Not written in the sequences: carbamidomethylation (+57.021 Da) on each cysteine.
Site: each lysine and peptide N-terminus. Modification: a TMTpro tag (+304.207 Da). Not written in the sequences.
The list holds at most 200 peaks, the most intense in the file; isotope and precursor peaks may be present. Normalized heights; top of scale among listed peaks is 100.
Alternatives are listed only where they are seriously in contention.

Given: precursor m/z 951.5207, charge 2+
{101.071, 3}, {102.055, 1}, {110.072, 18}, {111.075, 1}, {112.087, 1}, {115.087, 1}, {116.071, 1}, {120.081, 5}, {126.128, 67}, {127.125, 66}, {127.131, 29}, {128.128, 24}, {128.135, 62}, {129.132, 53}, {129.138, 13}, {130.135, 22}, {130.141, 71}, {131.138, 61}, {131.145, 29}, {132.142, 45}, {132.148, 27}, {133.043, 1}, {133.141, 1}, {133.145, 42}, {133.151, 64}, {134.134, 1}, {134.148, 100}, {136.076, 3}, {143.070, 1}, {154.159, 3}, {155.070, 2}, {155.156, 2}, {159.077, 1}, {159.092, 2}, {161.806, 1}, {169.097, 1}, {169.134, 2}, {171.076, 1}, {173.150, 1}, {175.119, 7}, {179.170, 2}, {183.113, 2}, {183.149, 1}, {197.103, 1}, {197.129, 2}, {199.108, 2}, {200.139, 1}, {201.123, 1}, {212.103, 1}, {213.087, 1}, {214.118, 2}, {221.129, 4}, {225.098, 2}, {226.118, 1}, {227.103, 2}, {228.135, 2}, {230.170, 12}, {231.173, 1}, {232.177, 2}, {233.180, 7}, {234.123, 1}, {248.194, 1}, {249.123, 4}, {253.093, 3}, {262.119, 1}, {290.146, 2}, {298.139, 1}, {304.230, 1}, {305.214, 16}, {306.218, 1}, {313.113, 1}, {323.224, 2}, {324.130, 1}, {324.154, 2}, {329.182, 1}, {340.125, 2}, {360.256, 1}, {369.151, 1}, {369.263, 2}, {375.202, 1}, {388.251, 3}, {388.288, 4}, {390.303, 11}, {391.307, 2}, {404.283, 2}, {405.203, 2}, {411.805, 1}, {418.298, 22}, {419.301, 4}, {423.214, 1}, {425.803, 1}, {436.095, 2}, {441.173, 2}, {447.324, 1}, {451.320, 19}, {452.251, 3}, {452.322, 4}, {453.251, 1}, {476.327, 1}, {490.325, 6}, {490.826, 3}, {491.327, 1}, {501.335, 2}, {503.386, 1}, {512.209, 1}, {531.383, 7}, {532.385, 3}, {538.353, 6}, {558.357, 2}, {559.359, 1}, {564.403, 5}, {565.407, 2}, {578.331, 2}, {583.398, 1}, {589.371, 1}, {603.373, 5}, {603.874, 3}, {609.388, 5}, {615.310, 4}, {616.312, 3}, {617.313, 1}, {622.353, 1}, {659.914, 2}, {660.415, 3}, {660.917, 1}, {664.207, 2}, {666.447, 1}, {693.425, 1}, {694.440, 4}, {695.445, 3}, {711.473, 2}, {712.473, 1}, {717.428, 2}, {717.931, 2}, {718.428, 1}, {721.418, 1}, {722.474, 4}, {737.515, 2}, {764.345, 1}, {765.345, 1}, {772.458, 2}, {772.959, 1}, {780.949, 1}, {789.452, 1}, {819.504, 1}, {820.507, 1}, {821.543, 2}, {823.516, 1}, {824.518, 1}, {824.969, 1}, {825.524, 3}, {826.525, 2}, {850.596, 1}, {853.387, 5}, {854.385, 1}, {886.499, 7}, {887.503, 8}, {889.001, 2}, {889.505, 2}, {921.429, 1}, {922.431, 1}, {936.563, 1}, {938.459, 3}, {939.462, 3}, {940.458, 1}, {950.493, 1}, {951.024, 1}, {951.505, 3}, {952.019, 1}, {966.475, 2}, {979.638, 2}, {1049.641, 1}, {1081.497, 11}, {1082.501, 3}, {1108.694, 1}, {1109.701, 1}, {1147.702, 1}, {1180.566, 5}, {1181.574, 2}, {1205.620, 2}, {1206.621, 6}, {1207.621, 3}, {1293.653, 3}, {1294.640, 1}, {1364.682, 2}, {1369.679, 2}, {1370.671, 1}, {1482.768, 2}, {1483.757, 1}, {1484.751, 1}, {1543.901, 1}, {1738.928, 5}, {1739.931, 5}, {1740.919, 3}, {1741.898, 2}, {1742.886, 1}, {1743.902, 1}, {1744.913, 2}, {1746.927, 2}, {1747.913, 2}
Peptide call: ICCDLDVLASK
Confidence in the match: 99%
Also possible: none in contention
PTMs: only the fixed ones; Elemental formula: C69[13C]14H142N16[15N]4O25S2; Theoretical neutral mass: 1901.0248 Da; Explained intensity: 73%; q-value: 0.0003; Residues the ladder does not order: C3-D4
Matched peaks: reporter ion = 134.148, reporter ion = 130.141, reporter ion = 126.128, reporter ion = 127.125, reporter ion = 133.151, reporter ion = 128.135, reporter ion = 131.138, reporter ion = 129.132, reporter ion = 132.142, reporter ion = 133.145, reporter ion = 127.131, reporter ion = 131.145, reporter ion = 132.148, reporter ion = 128.128, reporter ion = 130.135, b1 = 418.298, y1 = 451.320, tag ion = 305.214, reporter ion = 129.138, b6 = 1081.497, a1 = 390.303, y2 = 538.353, b7 = 1180.566, b4 = 853.387, y3 = 609.388, y4 = 722.474, b1 isotope = 419.301, y1 isotope = 452.322, b8 = 1293.653, b6 isotope = 1082.501, b2 = 578.331, CCD internal = 436.095, y5 = 821.543, b7 isotope = 1181.574, b5 = 966.475, b9 = 1364.682, a1 isotope = 391.307, y6 = 936.563, tag ion isotope = 306.218, y10 = 1484.751, reporter ion = 133.141, b4 isotope = 854.385, immonium C(cam) = 133.043

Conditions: Derived from Homo sapiens. Time-resolved IMPRINTS-CETSA (thermal shift proteomics) study of PC3 prostate cancer cells treated with 1 mM gemfibrozil, to find proteins whose thermal stability changes over time after treatment. DMSO control and four treatment times (30 min, 2 h, 6 h, 12 h) in three biological replicates were TMT16-multiplexed per heating temperature and fractionated before LC-MS. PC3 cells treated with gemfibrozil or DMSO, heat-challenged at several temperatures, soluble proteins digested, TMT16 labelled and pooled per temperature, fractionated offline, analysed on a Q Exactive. The digesting enzyme was trypsin. Mass spectrometer: Q Exactive. Fragmentation method: HCD.